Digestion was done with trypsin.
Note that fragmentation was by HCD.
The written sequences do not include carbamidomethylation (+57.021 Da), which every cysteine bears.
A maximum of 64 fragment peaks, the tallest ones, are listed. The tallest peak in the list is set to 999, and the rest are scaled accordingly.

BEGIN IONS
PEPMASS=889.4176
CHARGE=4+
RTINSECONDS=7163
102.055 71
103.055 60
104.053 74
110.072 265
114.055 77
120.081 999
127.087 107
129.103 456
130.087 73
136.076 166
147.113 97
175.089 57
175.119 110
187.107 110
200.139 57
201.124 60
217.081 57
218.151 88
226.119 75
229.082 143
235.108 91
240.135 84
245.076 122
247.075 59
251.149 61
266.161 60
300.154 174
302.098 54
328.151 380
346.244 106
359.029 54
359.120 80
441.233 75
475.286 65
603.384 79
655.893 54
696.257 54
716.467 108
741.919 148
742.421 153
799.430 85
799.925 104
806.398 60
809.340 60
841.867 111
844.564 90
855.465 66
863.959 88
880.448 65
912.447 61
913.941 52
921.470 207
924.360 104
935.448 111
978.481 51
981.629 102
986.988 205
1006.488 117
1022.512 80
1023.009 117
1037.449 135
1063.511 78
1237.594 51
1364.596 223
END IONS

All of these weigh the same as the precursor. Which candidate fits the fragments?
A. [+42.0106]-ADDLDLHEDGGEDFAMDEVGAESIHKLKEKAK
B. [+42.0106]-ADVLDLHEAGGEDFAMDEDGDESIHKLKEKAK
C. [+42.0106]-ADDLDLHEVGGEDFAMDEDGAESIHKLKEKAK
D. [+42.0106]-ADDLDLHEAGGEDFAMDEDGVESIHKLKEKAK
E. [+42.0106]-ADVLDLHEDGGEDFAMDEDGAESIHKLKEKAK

B, that is, [+42.0106]-ADVLDLHEAGGEDFAMDEDGDESIHKLKEKAK. Per candidate, the matched b and y ions number 11 for A, 24 for B, 11 for C, 11 for D and 15 for E.

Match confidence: 99%
Peak assignments:
F immonium	120.081
y1-H2O	129.103
b3	328.151
H immonium	110.072
b13	1364.596
y16++	921.470
y17++	986.988
a3	300.154
y13++ isotope	742.421
y13++	741.919
b2	229.082
ED internal	245.076
b9	1006.488
y18++ isotope	1023.009
b8	935.448
y6	716.467
y3	346.244
y14++ isotope	799.925
y8	981.629
y1	147.113
y7	844.564
y15++	863.959
y2	218.151
y14++	799.430
y18++	1022.512
GGED internal	359.120
y5	603.384
b10	1063.511
b1	114.055
b4	441.233
M immonium	104.053
y1-NH3	130.087
E immonium	102.055
y4	475.286
LH internal	251.149
y2-NH3	201.124
b7	806.398
HK internal	266.161
MD internal	247.075
ES internal	217.081
y2-H2O	200.139
GED internal	302.098
y11++	655.893
y17-NH3++	978.481
y22-H2O++	1237.594